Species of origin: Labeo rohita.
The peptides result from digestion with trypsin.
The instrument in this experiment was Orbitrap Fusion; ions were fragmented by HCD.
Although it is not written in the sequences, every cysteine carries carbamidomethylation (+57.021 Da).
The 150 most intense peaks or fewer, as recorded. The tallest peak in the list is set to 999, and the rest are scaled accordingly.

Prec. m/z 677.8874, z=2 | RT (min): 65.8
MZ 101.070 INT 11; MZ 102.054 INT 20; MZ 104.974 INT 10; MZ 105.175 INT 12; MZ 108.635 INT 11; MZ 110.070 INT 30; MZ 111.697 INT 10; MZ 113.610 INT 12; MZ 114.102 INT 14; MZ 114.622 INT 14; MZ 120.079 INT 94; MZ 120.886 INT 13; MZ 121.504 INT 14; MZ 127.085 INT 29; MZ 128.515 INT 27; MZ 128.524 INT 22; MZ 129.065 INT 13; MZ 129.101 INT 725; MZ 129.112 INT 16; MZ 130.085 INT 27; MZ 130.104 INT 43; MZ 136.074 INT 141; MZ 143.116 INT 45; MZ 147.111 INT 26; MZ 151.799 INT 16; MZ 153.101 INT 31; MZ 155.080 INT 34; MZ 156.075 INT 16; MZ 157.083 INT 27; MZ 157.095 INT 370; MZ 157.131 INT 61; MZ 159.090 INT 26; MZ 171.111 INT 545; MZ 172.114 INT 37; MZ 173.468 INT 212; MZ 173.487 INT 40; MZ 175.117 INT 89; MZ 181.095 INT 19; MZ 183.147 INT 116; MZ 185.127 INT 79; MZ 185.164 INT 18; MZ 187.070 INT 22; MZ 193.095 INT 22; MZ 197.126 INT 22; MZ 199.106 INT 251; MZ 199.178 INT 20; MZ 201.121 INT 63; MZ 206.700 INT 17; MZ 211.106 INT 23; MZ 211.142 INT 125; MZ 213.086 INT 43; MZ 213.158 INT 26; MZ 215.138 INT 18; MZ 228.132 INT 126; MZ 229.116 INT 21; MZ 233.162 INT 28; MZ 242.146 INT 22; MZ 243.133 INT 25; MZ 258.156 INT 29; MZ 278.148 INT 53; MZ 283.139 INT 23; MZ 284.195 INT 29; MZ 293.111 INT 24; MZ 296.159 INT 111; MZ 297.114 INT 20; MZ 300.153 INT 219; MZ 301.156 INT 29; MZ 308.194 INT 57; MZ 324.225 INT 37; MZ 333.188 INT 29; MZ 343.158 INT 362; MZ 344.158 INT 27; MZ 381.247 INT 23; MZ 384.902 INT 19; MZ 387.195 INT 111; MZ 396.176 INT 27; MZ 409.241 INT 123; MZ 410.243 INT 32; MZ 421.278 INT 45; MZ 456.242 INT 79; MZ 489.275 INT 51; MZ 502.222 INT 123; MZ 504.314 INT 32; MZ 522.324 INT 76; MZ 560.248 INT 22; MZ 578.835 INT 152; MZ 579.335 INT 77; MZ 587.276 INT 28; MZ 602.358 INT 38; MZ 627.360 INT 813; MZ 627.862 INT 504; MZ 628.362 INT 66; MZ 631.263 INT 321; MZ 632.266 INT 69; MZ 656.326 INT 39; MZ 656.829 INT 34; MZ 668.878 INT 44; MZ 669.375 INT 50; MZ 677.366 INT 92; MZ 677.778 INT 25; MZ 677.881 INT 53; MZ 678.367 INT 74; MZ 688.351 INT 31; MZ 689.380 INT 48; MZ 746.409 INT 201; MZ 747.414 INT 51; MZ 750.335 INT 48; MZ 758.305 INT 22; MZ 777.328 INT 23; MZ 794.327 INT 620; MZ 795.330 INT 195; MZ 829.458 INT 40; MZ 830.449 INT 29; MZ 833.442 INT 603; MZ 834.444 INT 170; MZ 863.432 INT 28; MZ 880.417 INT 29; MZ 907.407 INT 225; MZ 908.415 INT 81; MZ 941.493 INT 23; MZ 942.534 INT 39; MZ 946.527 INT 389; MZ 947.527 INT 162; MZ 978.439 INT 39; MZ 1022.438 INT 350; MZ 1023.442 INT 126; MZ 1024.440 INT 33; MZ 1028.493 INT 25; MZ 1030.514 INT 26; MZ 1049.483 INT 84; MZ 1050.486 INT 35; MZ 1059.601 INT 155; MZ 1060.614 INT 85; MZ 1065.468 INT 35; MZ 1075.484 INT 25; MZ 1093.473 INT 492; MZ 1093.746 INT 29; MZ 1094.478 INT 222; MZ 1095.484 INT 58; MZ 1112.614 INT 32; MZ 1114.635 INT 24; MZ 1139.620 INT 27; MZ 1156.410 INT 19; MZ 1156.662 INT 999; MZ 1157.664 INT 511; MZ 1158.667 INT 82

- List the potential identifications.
  TPPLLSGSLGVSAR [0.99]

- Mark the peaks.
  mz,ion
129.101,internal-GV-CO
129.112,imm. R
130.104,internal-GV-CO 13C
157.095,internal-GV
171.111,a2
172.114,a2 13C
175.117,y1
181.095,b2-H2O
183.147,internal-PL-CO
199.106,b2
201.121,internal-LS
211.142,internal-PL
278.148,b3-H2O
296.159,b3
308.194,internal-PPL
324.225,internal-PLL
333.188,y3
381.247,a4
409.241,b4
410.243,b4 13C
421.278,internal-PPLL
489.275,y5
504.314,b5-H2O
522.324,b5
578.835,y12++
579.335,y12++ 13C
602.358,y6
627.360,y13++
627.862,y13++ 13C
628.362,y13++ 13C2
668.878,p-H2O++
669.375,p-NH3++
677.881,p++
746.409,y8
747.414,y8 13C
833.442,y9
834.444,y9 13C
946.527,y10
947.527,y10 13C
1059.601,y11
1156.662,y12
1157.664,y12 13C
1158.667,y12 13C2

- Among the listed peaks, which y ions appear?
  y1, y3, y5, y6, y8, y9, y10, y11, y12 and y13.

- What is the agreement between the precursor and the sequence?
  Theoretical m/z 677.8881; mass error -1.0 ppm.